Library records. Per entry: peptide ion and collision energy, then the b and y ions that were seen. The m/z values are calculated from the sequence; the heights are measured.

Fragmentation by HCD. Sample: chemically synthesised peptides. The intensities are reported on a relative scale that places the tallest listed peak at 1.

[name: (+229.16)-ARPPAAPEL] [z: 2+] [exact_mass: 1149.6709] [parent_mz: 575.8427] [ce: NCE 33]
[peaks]
132.102 [0.04] y1
261.145 [0.05] y2
301.207 [0.03] b1
326.211 [0.02] b4 2+
358.197 [0.76] y3
361.729 [0.14] b5 2+
397.248 [0.30] b6 2+
429.234 [0.09] y4
445.774 [0.23] b7 2+
457.308 [0.15] b2
510.295 [1.00] b8 2+
554.361 [0.02] b3
597.324 [0.01] y6
694.377 [0.12] y7
722.451 [0.07] b5
793.488 [0.33] b6
850.478 [0.03] y8
1019.584 [0.02] b8

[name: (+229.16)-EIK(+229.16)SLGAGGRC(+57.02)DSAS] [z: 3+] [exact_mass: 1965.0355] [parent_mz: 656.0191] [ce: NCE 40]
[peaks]
106.050 [0.09] y1
177.087 [0.11] y2
359.213 [1.00] b1
415.281 [0.38] b3 2+
458.797 [0.64] b4 2+
472.297 [0.27] b2
515.339 [0.58] b5 2+
543.850 [0.58] b6 2+
579.368 [0.62] b7 2+
607.879 [0.38] b8 2+
636.390 [0.58] b9 2+
747.880 [0.25] y13 2+
804.422 [0.36] y14 2+
809.321 [0.20] y8
851.969 [0.13] b12 2+
880.358 [0.13] y9
937.379 [0.56] y10
1050.463 [0.13] y11
1137.495 [0.27] y12

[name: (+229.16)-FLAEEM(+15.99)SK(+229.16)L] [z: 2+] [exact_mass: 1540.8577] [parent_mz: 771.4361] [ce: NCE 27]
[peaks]
377.239 [0.77] b1
489.360 [0.20] y2
490.323 [0.60] b2
561.360 [0.41] b3
576.392 [0.18] y3
690.402 [0.45] b4
705.889 [1.00] b8 2+
723.427 [0.25] y4
819.445 [0.33] b5
852.470 [0.26] y5
966.480 [0.06] b6
981.512 [0.23] y6
1052.550 [0.32] y7
1165.634 [0.25] y8

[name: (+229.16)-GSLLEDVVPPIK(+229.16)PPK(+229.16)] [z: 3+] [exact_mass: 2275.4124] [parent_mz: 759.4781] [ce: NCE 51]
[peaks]
287.192 [0.11] b1
374.224 [0.35] b2
376.276 [0.48] y1
464.323 [0.02] y4 2+
473.328 [0.34] y2
487.308 [0.50] b3
569.392 [0.03] y6 2+
570.381 [0.29] y3
600.392 [0.29] b4
729.434 [0.17] b5
844.461 [1.00] b6
927.639 [0.02] y4
943.530 [0.08] b7
1042.598 [0.01] b8

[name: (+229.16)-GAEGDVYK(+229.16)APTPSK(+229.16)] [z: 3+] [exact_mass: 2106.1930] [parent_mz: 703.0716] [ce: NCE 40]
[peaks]
280.684 [0.04] y3 2+
287.192 [0.13] b1
358.229 [0.12] b2
376.276 [0.26] y1
463.308 [0.10] y2
487.271 [0.19] b3
544.293 [0.06] b4
560.361 [1.00] y3
593.882 [0.06] y7 2+
639.858 [0.60] b8 2+
659.320 [0.86] b5
661.408 [0.26] y4
675.377 [0.31] b9 2+
723.903 [0.03] b10 2+
724.948 [0.12] y9 2+
774.427 [0.09] b11 2+
810.972 [0.04] y11 2+
829.498 [0.29] y6
866.470 [0.02] b13 2+
875.493 [0.05] y12 2+
911.012 [0.01] y13 2+
921.452 [0.24] b7
1186.756 [0.02] y7
1278.709 [0.06] b8
1349.747 [0.04] b9
1547.847 [0.01] b11